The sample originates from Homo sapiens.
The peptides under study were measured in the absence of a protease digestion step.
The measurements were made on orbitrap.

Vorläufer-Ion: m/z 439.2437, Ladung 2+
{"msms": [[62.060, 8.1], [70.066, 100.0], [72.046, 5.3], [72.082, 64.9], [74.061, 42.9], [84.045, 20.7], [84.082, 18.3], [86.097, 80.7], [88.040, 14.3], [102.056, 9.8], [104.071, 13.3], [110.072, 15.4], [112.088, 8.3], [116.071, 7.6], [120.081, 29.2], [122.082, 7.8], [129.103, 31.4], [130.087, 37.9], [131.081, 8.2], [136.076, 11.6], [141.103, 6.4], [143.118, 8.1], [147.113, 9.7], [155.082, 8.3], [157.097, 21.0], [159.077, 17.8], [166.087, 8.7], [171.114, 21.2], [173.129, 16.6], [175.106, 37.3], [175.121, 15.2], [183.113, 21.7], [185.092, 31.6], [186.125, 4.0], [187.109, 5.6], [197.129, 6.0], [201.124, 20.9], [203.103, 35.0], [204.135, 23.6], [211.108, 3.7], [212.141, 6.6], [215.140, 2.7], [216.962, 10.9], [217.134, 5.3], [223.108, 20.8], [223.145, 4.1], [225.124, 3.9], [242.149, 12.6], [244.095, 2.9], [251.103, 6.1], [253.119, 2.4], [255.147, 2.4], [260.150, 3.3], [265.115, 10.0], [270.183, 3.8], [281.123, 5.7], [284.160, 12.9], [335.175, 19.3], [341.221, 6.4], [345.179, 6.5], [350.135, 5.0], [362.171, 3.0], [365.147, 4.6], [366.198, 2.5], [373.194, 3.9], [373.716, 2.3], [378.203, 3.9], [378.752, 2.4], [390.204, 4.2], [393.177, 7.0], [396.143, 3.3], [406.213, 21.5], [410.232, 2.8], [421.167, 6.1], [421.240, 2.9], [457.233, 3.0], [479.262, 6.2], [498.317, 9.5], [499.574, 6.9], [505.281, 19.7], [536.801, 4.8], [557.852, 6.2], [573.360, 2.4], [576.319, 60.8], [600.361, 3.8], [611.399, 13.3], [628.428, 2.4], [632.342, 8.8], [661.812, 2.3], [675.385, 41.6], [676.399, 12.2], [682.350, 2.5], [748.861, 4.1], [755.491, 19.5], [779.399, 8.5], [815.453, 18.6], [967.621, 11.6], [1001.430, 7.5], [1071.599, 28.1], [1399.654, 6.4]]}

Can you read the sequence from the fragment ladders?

The precursor at m/z 439.2437 with charge 2+ has a neutral mass of 876.473 Da.

y ladder, read from the C-terminal end, beginning with water plus a proton (19.018):
y1 147.113: +128.095 = K
y2 204.135: +57.022 = G
y3 335.175: +131.040 = M
y4 406.213: +71.038 = A
y5 505.281: +99.068 = V
y6 576.319: +71.038 = A
y7 675.385: +99.066 = V
From the last y ion to the intact peptide (MH+): 202.10 = perhaps A + M, or C + V, or T + T (order unknown)

From these steps alone: (202.10 Da)VAVAMGK.

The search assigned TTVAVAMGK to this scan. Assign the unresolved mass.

TT accounts for the 202.10 gap (calc. 202.095).
The whole peptide comes to 876.474 Da, against 876.473 measured.

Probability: 0.99
Peak annotations: 147.11 [y1] | 204.14 [y2] | 335.18 [y3] | 406.21 [y4] | 505.28 [y5] | 576.32 [y6] | 675.39 [y7] | 203.10 [b2] | 129.10 [y1-H2O] | 130.09 [y1-NH3] | 186.13 [y2-H2O] | 187.11 [y2-NH3] | 185.09 [b2-H2O] | 284.16 [b3-H2O] | 74.06 [a1] | 175.11 [a2] | 242.15 [internal AVA] | 270.18 [internal VAV] | 341.22 [internal VAVA] | 373.19 [internal AVAM] | 72.08 [Imm-V] | 84.08 [Imm-K-NH3]